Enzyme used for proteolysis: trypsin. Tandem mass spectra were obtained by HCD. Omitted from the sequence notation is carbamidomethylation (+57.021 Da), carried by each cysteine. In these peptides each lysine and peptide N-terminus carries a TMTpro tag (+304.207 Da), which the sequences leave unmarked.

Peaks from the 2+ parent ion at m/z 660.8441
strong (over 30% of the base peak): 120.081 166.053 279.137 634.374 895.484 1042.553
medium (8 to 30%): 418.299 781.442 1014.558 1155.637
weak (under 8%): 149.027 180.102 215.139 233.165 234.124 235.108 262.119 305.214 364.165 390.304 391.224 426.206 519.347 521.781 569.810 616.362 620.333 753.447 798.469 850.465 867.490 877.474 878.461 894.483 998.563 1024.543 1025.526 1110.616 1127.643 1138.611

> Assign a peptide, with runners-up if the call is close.
LTDFNFLM[Oxidation] [99%]

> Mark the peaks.
120.081 is immonium F, 166.053 is y1+, 215.139 is y2-CH4SO+, 234.124 is internal FN-CO, 262.119 is internal FN, 279.137 is y2+, 305.214 is cleaved tag, 390.304 is a1+, 418.299 is b1+, 426.206 is y3+, 519.347 is b2+, 616.362 is b3-H2O+, 634.374 is b3+, 753.447 is a4+, 781.442 is b4+, 867.490 is a5+, 877.474 is b5-H2O+, 878.461 is b5-NH3+, 895.484 is b5+, 1014.558 is a6+, 1024.543 is b6-H2O+, 1025.526 is b6-NH3+, 1042.553 is b6+, 1127.643 is a7+, 1138.611 is b7-NH3+, 1155.637 is b7+

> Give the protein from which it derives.
Protein kinase C alpha type (Prkca, P20444), residues 336 to 343 (not unique: other genes encoding it, 1).

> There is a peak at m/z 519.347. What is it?
Ion b2+ is the peak at m/z 519.347: the first 2 residues (LT), charge 1+.

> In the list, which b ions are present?
b1, b2, b3, b4, b5, b6 and b7.